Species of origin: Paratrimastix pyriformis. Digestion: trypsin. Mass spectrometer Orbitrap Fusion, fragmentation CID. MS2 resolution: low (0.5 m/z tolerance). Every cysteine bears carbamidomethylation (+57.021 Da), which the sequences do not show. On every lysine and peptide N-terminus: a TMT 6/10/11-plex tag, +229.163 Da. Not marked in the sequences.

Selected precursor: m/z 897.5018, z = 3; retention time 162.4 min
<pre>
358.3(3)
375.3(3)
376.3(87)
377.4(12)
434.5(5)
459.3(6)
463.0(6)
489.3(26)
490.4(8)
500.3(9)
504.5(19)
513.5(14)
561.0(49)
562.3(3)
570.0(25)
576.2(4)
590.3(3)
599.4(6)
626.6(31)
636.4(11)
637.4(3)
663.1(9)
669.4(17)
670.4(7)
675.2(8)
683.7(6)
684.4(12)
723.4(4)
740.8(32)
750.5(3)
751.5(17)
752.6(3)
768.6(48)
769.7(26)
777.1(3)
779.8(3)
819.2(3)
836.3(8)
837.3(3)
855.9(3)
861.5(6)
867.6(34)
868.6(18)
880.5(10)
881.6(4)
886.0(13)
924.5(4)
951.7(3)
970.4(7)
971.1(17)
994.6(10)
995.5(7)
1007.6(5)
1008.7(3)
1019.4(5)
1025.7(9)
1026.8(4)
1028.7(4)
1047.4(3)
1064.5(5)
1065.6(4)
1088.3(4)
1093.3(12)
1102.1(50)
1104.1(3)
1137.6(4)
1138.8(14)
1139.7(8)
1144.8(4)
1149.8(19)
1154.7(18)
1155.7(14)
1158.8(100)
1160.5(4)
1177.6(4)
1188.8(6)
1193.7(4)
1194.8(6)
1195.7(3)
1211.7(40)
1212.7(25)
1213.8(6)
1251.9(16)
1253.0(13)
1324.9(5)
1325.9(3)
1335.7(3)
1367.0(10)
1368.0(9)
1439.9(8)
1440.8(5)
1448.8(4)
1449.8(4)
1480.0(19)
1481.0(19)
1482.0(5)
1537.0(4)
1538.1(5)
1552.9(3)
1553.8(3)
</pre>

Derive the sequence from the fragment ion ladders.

The uncharged mass of the precursor at m/z 897.5018 (3+) is 2689.484 Da.

For the y series, read from the C-terminus and start from water plus a proton (19.018):
y1 376.3: +357.3 = K(+229.16)
y2 489.3: +113.0 = L/I
y3 636.4: +147.1 = F
y4 751.5: +115.1 = D
y5 880.5: +129.0 = E
y6 994.6: +114.1 = N
y7 1154.7: +160.1 = C(+57.02)
y8 1211.7: +57.0 = G
y9 1324.9: +113.2 = L/I
y10 1439.9: +115.0 = D
y11 1552.9: +113.0 = L/I
Last y ion to whole peptide (MH+): 1137.6 = residues left unassigned

b ladder, starting at 1.007 for a proton, read from the N-terminus:
b2 459.3: +458.3 = a gap consistent with D + N, or Q + T, after taking off the terminal +229.16
b4 669.4: +210.1 = a gap consistent with L/I + P
b5 768.6: +99.2 = V
b6 867.6: +99.0 = V
b8 1025.7: +158.1 = a gap consistent with A + S, or G + T
b9 1138.8: +113.1 = L/I
b10 1251.9: +113.1 = L/I
b11 1367.0: +115.1 = D
b12 1480.0: +113.0 = L/I
b13 1537.0: +57.0 = G

Sequence with mass gaps: <458.3><210.1>VV<158.1>LLDLGCNEDFLK. L stands for leucine or isoleucine, which have the same mass.

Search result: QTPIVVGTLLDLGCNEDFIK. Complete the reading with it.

The gap of 458.3 is (tmt)-QT, calculated 458.269.
The gap of 210.1 is PI, calculated 210.137.
The gap of 158.1 is GT, calculated 158.069.
Peptide mass: 2689.477 Da (calculated).

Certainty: very high, 99%
Assigned peaks: y1 at 376.3; y2 at 489.3; y3 at 636.4; y4 at 751.5; y5 at 880.5; y6 at 994.6; y7 at 1154.7; y8 at 1211.7; y9 at 1324.9; y9^2 at 663.1; y10 at 1439.9; y11 at 1552.9; y11^2 at 777.1; b2 at 459.3; b4 at 669.4; b5 at 768.6; b6 at 867.6; b8 at 1025.7; b8^2 at 513.5; b9 at 1138.8; b9^2 at 570.0; b10 at 1251.9; b10^2 at 626.6; b11 at 1367.0; b11^2 at 684.4; b12 at 1480.0; b12^2 at 740.8; b13 at 1537.0; y7-NH3 at 1137.6; y8-H2O at 1193.7; b8-H2O at 1007.6; b11-H2O^2 at 675.2; y1 iso1 at 377.4; y2 iso1 at 490.4; y3 iso1 at 637.4; b4 iso1 at 670.4; y4 iso1 at 752.6; b5 iso1 at 769.7; b6 iso1 at 868.6; y5 iso1 at 881.6; y6 iso1 at 995.5; b8 iso1 at 1026.8; b9 iso1 at 1139.7; y7 iso1 at 1155.7; y8 iso1 at 1212.7; b10 iso1 at 1253.0; y9 iso1 at 1325.9; b11 iso1 at 1368.0; y10 iso1 at 1440.8; b12 iso1 at 1481.0; b13 iso1 at 1538.1; y11 iso1 at 1553.8